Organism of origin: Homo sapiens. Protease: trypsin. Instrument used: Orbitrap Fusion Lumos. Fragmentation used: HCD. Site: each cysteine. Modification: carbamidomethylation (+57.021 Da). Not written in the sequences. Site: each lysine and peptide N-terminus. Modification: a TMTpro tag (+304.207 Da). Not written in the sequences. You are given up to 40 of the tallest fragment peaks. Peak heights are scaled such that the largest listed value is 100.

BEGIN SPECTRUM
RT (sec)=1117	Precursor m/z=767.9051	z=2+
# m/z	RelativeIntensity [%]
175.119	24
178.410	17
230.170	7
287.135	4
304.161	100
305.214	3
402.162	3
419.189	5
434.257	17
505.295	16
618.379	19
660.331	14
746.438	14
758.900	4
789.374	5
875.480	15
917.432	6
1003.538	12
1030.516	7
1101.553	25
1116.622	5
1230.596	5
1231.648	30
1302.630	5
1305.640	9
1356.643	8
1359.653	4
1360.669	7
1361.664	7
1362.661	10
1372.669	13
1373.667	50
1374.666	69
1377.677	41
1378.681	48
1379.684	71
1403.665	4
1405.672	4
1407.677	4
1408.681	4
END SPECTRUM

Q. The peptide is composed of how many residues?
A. It has 10 residues.

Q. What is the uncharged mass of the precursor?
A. From (m/z − 1.00728) × 2 we get 1533.796 Da.

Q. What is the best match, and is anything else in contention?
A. EALQEQLDER
Posterior probability: 99%

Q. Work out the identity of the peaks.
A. y1 (175.119) | y2-NH3 (287.135) | y2 (304.161) | cleaved tag (305.214) | y3-NH3 (402.162) | y3 (419.189) | b1 (434.257) | b2 (505.295) | b3 (618.379) | y5 (660.331) | b4 (746.438) | parent-H2O++ (758.900) | y6 (789.374) | b5 (875.480) | y7 (917.432) | b6 (1003.538) | y8 (1030.516) | y9 (1101.553) | b7 (1116.622) | b8 (1231.648)

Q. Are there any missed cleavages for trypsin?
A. No site was missed.

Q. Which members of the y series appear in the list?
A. y1, y2, y3, y5, y6, y7, y8 and y9.